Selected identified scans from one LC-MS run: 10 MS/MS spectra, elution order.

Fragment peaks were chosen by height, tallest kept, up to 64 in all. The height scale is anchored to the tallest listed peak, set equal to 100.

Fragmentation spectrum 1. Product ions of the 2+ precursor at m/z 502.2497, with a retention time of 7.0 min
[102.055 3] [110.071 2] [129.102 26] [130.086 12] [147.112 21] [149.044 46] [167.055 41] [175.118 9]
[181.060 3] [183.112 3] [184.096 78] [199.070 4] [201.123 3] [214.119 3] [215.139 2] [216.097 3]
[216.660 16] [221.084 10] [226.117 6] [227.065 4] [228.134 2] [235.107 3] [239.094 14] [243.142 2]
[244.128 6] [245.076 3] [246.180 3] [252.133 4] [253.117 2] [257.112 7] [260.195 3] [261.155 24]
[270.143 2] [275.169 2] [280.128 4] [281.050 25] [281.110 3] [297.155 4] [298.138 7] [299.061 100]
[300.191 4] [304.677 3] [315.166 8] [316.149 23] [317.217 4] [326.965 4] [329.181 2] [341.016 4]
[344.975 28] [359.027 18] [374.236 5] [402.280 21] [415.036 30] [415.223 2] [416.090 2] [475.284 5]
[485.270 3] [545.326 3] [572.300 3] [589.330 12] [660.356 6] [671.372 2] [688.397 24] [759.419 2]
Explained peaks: 147.112: y1 +K, 246.180: y2 +V, 317.217: y3 +A, 545.326: y4 +K[Succinyl], 660.356: y5 +D, 759.419: y6 +V, 245.076: b2 +ED, 129.102: y1-H2O, 130.086: y1-NH3, 300.191: y3-NH3, 227.065: b2-H2O, 102.055: a1, 316.149: a3
Proposed peptide: EDVDK[Succinyl]AVK
Confidence: high
Competing matches: none
Modified residues: succinylation on K5
Chemical formula: C42H70N10O18
Calculated mass: 1002.4870 Da
Mass error: -2.1 ppm
Intensity explained: 16%
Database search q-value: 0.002
Protein match: Aldehyde dehydrogenase, mitochondrial (Aldh2, P47738)
Protein positions: 76-83

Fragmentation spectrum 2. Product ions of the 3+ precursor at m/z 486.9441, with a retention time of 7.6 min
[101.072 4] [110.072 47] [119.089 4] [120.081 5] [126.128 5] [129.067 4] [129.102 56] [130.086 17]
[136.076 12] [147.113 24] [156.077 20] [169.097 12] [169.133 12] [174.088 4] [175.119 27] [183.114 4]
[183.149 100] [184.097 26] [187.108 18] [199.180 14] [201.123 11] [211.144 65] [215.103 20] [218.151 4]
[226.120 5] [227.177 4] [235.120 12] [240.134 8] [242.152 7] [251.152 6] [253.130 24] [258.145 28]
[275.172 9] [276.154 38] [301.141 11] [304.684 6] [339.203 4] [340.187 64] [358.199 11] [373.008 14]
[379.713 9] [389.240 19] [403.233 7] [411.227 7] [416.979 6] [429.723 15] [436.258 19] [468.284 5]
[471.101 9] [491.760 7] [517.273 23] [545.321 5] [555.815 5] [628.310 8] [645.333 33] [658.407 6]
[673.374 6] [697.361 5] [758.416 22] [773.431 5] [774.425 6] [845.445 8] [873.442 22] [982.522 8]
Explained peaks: 175.119: y1 +R, 403.233: y2 +K[Succinyl], 774.425: y6, 845.445: y7 +A, 982.522: y8 +H, 491.760: y8^2+, 673.374: y11^2+ +LLH, 227.177: b2 +IL, 199.180: a2, 110.072: H immonium
Proposed peptide: ILLHHAANSVK[Succinyl]R
Confidence: high
Competing matches: none
Modified residues: succinylation on K11
Chemical formula: C64H107N21O18
Calculated mass: 1457.8103 Da
Mass error: +0.1 ppm
Intensity explained: 13%
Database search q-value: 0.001
Protein match: Succinate-semialdehyde dehydrogenase, mitochondrial (Aldh5a1, Q8BWF0)
Protein positions: 279-290

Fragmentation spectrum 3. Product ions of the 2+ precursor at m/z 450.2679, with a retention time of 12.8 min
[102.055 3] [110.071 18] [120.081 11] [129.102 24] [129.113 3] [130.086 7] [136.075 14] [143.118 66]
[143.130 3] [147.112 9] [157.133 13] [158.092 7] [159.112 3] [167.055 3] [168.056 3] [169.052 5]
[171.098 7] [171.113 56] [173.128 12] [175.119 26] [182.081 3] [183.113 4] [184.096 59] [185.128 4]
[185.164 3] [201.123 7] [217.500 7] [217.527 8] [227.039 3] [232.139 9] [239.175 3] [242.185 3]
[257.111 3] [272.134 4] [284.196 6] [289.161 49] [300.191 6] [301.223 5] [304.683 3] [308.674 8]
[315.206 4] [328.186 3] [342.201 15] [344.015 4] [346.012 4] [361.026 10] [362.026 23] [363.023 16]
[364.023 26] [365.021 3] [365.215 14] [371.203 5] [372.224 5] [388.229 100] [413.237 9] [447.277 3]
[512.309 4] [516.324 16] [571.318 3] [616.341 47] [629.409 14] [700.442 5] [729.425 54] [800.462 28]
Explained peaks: 175.119: y1 +R, 232.139: y2 +G, 289.161: y3 +G, 388.229: y4 +V, 616.341: y5 +K[Succinyl], 308.674: y5^2+, 729.425: y6 +L, 365.215: y6^2+, 800.462: y7 +A, 171.113: b2 +VA, 284.196: b3 +L, 512.309: b4 +K[Succinyl], 158.092: y1-NH3, 272.134: y3-NH3, 371.203: y4-NH3, 143.118: a2, 157.133: internal-AL-CO, 185.128: internal-AL, 300.191: internal-K[Succinyl]V-CO, 328.186: internal-K[Succinyl]V, 342.201: internal-LK[Succinyl], 413.237: internal-ALK[Succinyl], 129.113: R immonium
Proposed peptide: VALK[Succinyl]VGGR
Confidence: very high
Competing matches: none
Modified residues: succinylation on K4
Chemical formula: C39H70N12O12
Calculated mass: 898.5236 Da
Mass error: -2.6 ppm
Intensity explained: 59%
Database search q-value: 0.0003
Protein match: Fascin (Fscn1, Q61553)
Protein positions: 461-468

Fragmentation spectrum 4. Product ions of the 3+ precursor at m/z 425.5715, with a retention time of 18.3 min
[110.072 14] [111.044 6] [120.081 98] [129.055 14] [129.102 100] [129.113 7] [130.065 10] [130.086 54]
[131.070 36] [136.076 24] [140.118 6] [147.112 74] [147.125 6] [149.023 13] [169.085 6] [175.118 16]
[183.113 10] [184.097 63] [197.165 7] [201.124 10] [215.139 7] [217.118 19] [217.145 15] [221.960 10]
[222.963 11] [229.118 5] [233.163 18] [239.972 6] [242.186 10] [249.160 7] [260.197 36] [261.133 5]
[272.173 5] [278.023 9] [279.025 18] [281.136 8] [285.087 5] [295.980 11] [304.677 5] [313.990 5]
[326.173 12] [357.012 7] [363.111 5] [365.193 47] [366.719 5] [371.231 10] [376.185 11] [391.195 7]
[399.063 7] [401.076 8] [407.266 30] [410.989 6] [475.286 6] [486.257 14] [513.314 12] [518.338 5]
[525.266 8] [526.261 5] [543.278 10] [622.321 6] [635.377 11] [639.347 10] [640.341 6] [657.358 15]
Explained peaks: 147.112: y1 +K, 260.197: y2 +L, 407.266: y3 +F, 635.377: y4 +K[Succinyl], 366.719: y5^2+ +P, 242.186: b2 +KL, 371.231: b3 +E, 486.257: b4 +D, 543.278: b5 +G, 129.102: y1-H2O, 130.086: y1-NH3, 525.266: b5-H2O, 622.321: b6-H2O, 120.081: F immonium
Proposed peptide: KLEDGPK[Succinyl]FLK
Confidence: very high
Competing matches: none
Modified residues: succinylation on K7
Chemical formula: C59H95N13O18
Calculated mass: 1273.6918 Da
Mass error: +0.7 ppm
Intensity explained: 44%
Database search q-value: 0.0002
Protein match: Elongation factor 1-alpha 1 (Eef1a1, P10126)
Protein positions: 386-395

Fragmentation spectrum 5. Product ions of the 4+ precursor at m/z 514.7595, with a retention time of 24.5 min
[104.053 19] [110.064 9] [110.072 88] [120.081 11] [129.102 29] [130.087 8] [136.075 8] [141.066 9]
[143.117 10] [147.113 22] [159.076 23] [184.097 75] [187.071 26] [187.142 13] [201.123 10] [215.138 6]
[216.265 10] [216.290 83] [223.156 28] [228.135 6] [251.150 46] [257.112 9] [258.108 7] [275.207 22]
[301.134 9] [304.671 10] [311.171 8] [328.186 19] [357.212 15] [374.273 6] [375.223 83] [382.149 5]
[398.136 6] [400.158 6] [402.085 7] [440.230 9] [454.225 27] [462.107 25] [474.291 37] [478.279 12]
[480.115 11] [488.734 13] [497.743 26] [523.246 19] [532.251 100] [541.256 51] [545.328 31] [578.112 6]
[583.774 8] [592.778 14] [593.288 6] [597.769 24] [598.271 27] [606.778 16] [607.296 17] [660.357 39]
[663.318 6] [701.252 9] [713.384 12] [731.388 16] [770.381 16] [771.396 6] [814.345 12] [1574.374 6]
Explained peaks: 147.113: y1 +K, 375.223: y2 +K[Succinyl], 474.291: y3 +V, 545.328: y4 +A, 660.357: y5 +D, 731.388: y6 +A, 251.150: b2 +HL, 478.279: b4 +NL, 770.381: b6 +EY, 454.225: b7^2+ +H, 497.743: b8^2+ +S, 541.256: b9^2+ +S, 606.778: b10^2+ +M, 663.318: b11^2+ +I, 129.102: y1-H2O, 130.087: y1-NH3, 357.212: y2-H2O, 713.384: y6-H2O, 488.734: b8-H2O^2+, 532.251: b9-H2O^2+, 597.769: b10-H2O^2+, 598.271: b10-NH3^2+, 223.156: a2, 159.076: internal-AD-CO, 187.071: internal-AD, 228.135: internal-LN, 258.108: internal-ADA, 328.186: internal-VK[Succinyl], 104.053: M immonium, 110.072: H immonium, 136.075: Y immonium
Proposed peptide: HLNLEYHSSMIADAVK[Succinyl]K
Confidence: very high
Competing matches: none
Modified residues: succinylation on K16
Chemical formula: C90H142N24O29S
Calculated mass: 2055.0095 Da
Mass error: -0.3 ppm
Intensity explained: 65%
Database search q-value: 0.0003
Protein match: Isocitrate dehydrogenase [NAD] subunit, mitochondrial (Idh3b, Q91VA7)
Protein positions: 334-350

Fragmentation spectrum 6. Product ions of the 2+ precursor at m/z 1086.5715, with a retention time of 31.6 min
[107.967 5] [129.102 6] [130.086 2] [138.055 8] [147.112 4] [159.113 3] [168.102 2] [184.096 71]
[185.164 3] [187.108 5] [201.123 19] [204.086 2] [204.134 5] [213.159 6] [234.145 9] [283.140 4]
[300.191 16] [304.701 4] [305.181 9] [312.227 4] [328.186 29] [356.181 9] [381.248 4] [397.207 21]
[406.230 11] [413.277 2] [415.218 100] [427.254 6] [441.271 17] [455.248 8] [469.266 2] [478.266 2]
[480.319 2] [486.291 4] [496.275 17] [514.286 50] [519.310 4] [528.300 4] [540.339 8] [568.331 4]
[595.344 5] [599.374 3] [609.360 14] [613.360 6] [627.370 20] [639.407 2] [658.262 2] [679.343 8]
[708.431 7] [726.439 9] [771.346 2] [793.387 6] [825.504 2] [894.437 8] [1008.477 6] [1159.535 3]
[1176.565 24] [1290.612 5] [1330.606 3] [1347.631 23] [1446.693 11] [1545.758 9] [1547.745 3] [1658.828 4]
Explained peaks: 147.112: y1 +K, 234.145: y2 +S, 305.181: y3 +A, 406.230: y4 +T, 519.310: y5 +L, 679.343: y6 +C[Carbamidomethyl], 793.387: y7 +N, 894.437: y8 +T, 1008.477: y9 +N, 1176.565: y11 +PA, 1290.612: y12 +N, 1347.631: y13 +G, 1446.693: y14 +V, 1545.758: y15 +V, 187.108: b2 +SV, 415.218: b3 +K[Succinyl], 514.286: b4 +V, 627.370: b5 +I, 726.439: b6 +V, 825.504: b7 +V, 129.102: y1-H2O, 130.086: y1-NH3, 1159.535: y11-NH3, 1330.606: y13-NH3, 397.207: b3-H2O, 496.275: b4-H2O, 609.360: b5-H2O, 708.431: b6-H2O, 159.113: a2, 486.291: a4, 599.374: a5, 185.164: internal-VI-CO, 213.159: internal-VI, 283.140: internal-NPA, 300.191: internal-VK[Succinyl]-CO, 312.227: internal-VIV, 328.186: internal-VK[Succinyl], 427.254: internal-VK[Succinyl]V, 441.271: internal-K[Succinyl]VI, 540.339: internal-VK[Succinyl]VI, 658.262: internal-PANTNC[Carbamidomethyl]
Proposed peptide: SVK[Succinyl]VIVVGNPANTNC[Carbamidomethyl]LTASK
Confidence: very high
Competing matches: none
Modified residues: succinylation on K3 and carbamidomethylation on C15
Chemical formula: C92H158N26O32S
Calculated mass: 2171.1256 Da
Mass error: +1.3 ppm
Intensity explained: 74%
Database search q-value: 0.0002
Protein match: Malate dehydrogenase, cytoplasmic (Mdh1, P14152)
Protein positions: 123-142

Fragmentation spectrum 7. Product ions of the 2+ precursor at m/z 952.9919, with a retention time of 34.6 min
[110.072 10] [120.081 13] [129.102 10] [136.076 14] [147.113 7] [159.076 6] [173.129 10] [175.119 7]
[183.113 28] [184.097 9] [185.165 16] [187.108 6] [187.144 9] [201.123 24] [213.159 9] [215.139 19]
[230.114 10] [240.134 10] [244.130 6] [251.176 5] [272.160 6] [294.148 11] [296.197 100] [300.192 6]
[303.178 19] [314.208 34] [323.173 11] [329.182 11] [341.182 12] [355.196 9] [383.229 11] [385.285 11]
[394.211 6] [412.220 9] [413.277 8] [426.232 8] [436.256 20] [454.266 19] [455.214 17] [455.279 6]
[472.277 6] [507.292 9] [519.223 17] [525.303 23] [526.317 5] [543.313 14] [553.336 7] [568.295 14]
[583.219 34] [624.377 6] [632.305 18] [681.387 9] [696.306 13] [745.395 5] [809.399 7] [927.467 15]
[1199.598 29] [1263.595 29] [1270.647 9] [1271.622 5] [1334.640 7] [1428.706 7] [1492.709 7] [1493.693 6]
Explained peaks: 147.113: y1 +K, 294.148: y2 +M[Oxidation], 583.219: y4 +C[Carbamidomethyl]E, 696.306: y5 +I, 809.399: y6 +L, 1263.595: y9 +PEK[Succinyl], 632.305: y9^2+, 1334.640: y10 +A, 1492.709: y12 +SA, 201.123: b2 +VT, 314.208: b3 +L, 413.277: b4 +V, 129.102: y1-H2O, 519.223: y4-CH4SO, 745.395: y6-CH4SO, 1199.598: y9-CH4SO, 1428.706: y12-CH4SO, 183.113: b2-H2O, 296.197: b3-H2O, 553.336: b6-H2O, 624.377: b7-H2O, 173.129: a2, 159.076: internal-SA, 185.165: internal-LV-CO, 187.108: internal-VS, 187.144: internal-TL-CO, 213.159: internal-LV, 215.139: internal-TL, 230.114: internal-SAA, 240.134: internal-AAP, 300.192: internal-LVS, 329.182: internal-VSAA, 455.214: internal-PEK[Succinyl], 681.387: internal-PEK[Succinyl]LI
Proposed peptide: VTLVSAAPEK[Succinyl]LIC[Carbamidomethyl]EM[Oxidation]K
Confidence: very high
Competing matches: none
Modified residues: succinylation on K10, carbamidomethylation on C13 and oxidation on M15
Chemical formula: C82H141N19O28S2
Calculated mass: 1903.9635 Da
Mass error: +3.0 ppm
Intensity explained: 63%
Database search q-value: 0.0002
Protein match: Acyl-coenzyme A thioesterase 13 (Acot13, Q9CQR4)
Protein positions: 28-43

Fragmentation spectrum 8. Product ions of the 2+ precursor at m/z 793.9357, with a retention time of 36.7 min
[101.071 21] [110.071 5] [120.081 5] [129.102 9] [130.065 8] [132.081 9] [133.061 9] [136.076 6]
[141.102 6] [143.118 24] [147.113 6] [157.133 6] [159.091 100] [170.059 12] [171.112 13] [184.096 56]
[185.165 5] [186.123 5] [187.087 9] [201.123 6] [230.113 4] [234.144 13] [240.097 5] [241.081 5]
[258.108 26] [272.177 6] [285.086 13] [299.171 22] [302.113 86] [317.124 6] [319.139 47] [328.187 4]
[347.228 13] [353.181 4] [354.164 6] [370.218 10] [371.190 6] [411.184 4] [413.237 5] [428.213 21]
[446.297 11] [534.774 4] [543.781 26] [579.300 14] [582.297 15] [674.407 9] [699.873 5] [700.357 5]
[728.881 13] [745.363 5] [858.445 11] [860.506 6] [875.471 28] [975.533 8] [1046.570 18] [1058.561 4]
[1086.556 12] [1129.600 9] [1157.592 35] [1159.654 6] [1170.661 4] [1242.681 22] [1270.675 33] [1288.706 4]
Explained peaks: 147.113: y1 +K, 234.144: y2 +S, 347.228: y3 +L, 446.297: y4 +V, 674.407: y5 +K[Succinyl], 860.506: y7 +SV, 975.533: y8 +D, 1046.570: y9 +A, 1159.654: y10 +I, 1288.706: y11 +E, 171.112: b2 +GI, 299.171: b3 +Q, 428.213: b4 +E, 129.102: y1-H2O, 1270.675: y11-H2O, 699.873: y12-H2O^2+, 411.184: b4-NH3, 143.118: a2, 353.181: internal-IQE-H2O, 371.190: internal-IQE, 101.071: Q immonium
Proposed peptide: GIQEIADSVK[Succinyl]VLSK
Confidence: very high
Competing matches: none
Modified residues: succinylation on K10
Chemical formula: C69H119N17O25
Calculated mass: 1585.8563 Da
Mass error: +0.3 ppm
Intensity explained: 28%
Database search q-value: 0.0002
Protein match: Pyruvate dehydrogenase protein X component, mitochondrial (Pdhx, Q8BKZ9)
Protein positions: 385-398

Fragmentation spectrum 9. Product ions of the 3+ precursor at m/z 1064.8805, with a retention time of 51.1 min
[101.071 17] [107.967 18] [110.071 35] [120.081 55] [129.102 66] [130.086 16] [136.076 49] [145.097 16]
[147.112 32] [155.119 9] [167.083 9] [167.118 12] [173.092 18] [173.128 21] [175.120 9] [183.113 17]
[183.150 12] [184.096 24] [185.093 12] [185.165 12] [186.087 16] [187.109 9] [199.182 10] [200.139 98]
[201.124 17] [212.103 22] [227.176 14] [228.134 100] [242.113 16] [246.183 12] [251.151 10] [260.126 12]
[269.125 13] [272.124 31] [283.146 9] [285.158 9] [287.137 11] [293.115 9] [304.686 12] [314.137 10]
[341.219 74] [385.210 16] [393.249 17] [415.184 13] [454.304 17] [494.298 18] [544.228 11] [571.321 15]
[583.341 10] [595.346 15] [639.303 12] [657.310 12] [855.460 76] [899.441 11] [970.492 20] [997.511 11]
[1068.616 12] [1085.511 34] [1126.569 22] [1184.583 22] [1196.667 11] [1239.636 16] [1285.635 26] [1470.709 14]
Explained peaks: 147.112: y1 +K, 246.183: y2 +V, 393.249: y3 +F, 494.298: y4 +T, 595.346: y5 +T, 855.460: y7 +PY, 970.492: y8 +D, 1085.511: y9 +D, 1184.583: y10 +V, 1285.635: y11 +T, 1470.709: y13 +GQ, 228.134: b2 +NI, 341.219: b3 +I, 454.304: b4 +L, 583.341: b5 +E, 997.511: b8 +EGK[Succinyl], 1126.569: b9 +E, 1239.636: b10 +I, 129.102: y1-H2O, 130.086: y1-NH3, 200.139: a2, 173.128: internal-TV-CO, 183.113: internal-TV-H2O, 186.087: internal-GQ, 199.182: internal-II-CO, 201.124: internal-TV, 227.176: internal-II, 269.125: internal-GQT-H2O, 272.124: internal-VGD, 285.158: internal-VGQ, 287.137: internal-GQT, 385.210: internal-LVGD, 415.184: internal-EGK[Succinyl], 544.228: internal-EEGK[Succinyl], 101.071: Q immonium, 120.081: F immonium, 136.076: Y immonium
Proposed peptide: NIILEEGK[Succinyl]EILVGDVGQTVDDPYTTFVK
Confidence: very high
Competing matches: none
Modified residues: succinylation on K8
Chemical formula: C143H226N32O50
Calculated mass: 3191.6126 Da
Mass error: +2.2 ppm
Intensity explained: 74%
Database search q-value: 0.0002
Protein match: Cofilin-1 (Cfl1, P18760)
Protein positions: 46-73

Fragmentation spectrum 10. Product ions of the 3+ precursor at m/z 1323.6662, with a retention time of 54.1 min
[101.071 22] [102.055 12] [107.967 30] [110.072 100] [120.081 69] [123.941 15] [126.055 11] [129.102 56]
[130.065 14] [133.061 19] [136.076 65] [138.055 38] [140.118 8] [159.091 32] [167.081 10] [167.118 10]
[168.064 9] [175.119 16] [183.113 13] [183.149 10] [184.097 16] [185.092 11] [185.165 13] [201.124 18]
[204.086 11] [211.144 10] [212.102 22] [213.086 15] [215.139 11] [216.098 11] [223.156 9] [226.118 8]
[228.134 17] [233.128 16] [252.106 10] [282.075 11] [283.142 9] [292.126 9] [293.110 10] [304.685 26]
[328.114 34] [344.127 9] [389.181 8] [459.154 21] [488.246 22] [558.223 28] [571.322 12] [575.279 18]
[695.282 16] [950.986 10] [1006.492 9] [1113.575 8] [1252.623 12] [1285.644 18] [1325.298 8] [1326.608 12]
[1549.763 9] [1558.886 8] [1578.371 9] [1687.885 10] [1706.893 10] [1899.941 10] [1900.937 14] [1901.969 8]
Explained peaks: 175.119: y1 +R, 488.246: y4 +PSE, 575.279: y5 +S, 1006.492: y9, 1687.885: y16, 1899.941: y18 +PD, 213.086: b2 +DP, 328.114: b3 +D, 459.154: b4 +M, 558.223: b5 +V, 695.282: b6 +H, 185.092: a2, 228.134: internal-VAG, 344.127: internal-PDM, 102.055: E immonium, 110.072: H immonium, 120.081: F immonium, 1900.937: y18 isotope
Proposed peptide: DPDMVHNTVLELIK[Succinyl]VAGHPDVVINNAAGNFISPSER
Confidence: high
Competing matches: none
Modified residues: succinylation on K14
Chemical formula: C173H274N48O57S
Calculated mass: 3967.9738 Da
Mass error: +0.7 ppm
Intensity explained: 38%
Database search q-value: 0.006
Protein match: 2,4-dienoyl-CoA reductase [(3E)-enoyl-CoA-producing], mitochondrial (Decr1, Q9CQ62)
Protein positions: 120-155

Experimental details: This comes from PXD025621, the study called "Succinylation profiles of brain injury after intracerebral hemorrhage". Taxonomy: Mus musculus. Recorded for this sample: strain: C57BL/6; material: brain tissue; treatment: sham (saline injection); time: 3 days after surgery; extract: succinyllysine-enriched peptides. Digest: trypsin. Data were collected with HCD fragmentation on Q Exactive HF.